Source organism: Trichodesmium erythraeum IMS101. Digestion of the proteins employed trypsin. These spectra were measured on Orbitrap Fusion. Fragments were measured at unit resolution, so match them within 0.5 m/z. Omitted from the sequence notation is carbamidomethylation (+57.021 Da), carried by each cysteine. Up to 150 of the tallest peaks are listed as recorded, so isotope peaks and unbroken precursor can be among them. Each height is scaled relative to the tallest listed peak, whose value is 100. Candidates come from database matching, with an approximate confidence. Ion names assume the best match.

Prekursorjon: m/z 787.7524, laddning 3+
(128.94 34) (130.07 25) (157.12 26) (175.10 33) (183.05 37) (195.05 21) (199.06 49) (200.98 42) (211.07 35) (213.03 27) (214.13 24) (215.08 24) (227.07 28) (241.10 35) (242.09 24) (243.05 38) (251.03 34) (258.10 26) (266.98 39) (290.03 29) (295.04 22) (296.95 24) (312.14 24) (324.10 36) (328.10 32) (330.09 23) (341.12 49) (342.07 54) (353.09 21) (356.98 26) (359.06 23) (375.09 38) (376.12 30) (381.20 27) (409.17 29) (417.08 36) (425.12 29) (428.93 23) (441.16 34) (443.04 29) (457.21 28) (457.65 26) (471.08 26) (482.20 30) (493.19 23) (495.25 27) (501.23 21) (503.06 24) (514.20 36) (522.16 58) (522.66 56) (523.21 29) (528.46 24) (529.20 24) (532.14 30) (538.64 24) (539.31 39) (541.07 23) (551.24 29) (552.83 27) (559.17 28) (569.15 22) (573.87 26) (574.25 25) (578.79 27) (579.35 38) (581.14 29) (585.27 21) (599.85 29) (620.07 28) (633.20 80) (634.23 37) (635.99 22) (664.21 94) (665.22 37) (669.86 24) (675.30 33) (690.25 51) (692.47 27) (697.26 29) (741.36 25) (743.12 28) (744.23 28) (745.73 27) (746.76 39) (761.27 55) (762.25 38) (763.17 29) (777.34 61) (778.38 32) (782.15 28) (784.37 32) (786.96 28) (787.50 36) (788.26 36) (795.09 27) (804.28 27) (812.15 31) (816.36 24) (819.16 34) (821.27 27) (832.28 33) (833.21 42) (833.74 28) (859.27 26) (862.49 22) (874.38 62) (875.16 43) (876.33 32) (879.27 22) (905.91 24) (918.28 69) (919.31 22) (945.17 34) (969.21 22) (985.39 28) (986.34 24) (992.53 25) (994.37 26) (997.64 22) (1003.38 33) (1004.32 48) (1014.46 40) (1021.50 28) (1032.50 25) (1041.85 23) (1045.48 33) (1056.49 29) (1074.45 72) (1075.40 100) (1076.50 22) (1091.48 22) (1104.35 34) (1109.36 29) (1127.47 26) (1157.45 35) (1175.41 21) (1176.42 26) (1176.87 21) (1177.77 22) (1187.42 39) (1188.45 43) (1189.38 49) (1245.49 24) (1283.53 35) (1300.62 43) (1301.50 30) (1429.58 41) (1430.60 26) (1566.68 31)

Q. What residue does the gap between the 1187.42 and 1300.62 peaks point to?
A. Gap of 113.20 observed, consistent with residue mass 113.08 for leucine or isoleucine (L/I).

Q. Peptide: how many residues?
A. Residue count: 20.

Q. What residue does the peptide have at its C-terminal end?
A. Arginine, R.

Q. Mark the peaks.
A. y5 633.20, y9 1074.45, y7 874.38, b7-18 777.34, y6 761.27, y11 1300.62, y12 1429.58, y10 1187.42, y5 13C 634.23, y1 175.10, y8 1003.38, y13(2+) 784.37, b7-18 13C 778.38, y13 1566.68, y3 376.12, y11 13C 1301.50, b5-18 551.24, y6-17 or b13(2+) 744.23, y8-18 985.39, y6(2+) 381.20, b10-18(2+) 578.79, b2 258.10, y12 13C 1430.60, b3 359.06, b5 569.15

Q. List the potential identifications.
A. QETPIIIHELLAELQQESNR
Match confidence: firm, 99%